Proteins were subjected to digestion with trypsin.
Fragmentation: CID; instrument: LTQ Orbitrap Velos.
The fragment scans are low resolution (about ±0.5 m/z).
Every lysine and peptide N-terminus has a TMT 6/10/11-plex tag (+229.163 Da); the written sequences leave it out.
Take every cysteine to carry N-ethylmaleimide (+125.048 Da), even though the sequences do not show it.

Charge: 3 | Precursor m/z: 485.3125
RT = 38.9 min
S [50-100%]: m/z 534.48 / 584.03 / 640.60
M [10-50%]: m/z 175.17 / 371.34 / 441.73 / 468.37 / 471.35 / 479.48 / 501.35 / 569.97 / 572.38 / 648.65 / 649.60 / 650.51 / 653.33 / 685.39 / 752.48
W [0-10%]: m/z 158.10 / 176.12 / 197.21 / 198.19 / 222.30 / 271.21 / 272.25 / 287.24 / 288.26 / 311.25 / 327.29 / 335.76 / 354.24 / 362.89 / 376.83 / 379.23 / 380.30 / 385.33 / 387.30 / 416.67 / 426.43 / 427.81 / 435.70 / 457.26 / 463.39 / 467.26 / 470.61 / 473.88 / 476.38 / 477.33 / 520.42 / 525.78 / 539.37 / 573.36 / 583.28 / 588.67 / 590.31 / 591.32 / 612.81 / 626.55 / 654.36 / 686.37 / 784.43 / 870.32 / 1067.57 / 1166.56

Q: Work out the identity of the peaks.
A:
175.17  y1 +R
288.26  y2 +I
387.30  y3 +V
501.35  y4 +N
572.38  y5 +A
685.39  y6 +L
784.43  y7 +V
287.24  b1 +G
222.30  b2++ +R
335.76  b4++ +LN
385.33  b5++ +V
441.73  b6++ +L
477.33  b7++ +A
1067.57  b8 +N
534.48  b8++
584.03  b9++ +V
640.60  b10++ +I
158.10  y1-NH3
271.21  y2-NH3
539.37  b3-NH3
653.33  b4-NH3
752.48  b5-NH3
468.37  b7-H2O++
479.48  parent-H2O+++
573.36  y5 isotope
654.36  b4-NH3 isotope
686.37  y6 isotope

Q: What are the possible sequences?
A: GRLNVLANVIR
Reliability: 0.99
Runners-up: n/a

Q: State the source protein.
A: 2-oxoglutarate dehydrogenase complex component E1 (Ogdh, Q60597), residues 313 to 323 (not unique: other genes encoding it, 1).

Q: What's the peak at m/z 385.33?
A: m/z 385.33 is identified as b5++, representing the first 5 residues (GRLNV), charge 2+.

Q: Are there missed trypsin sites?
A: 1 in total, after R2.

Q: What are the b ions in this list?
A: b1, b2, b4, b5, b6, b7, b8, b9 and b10.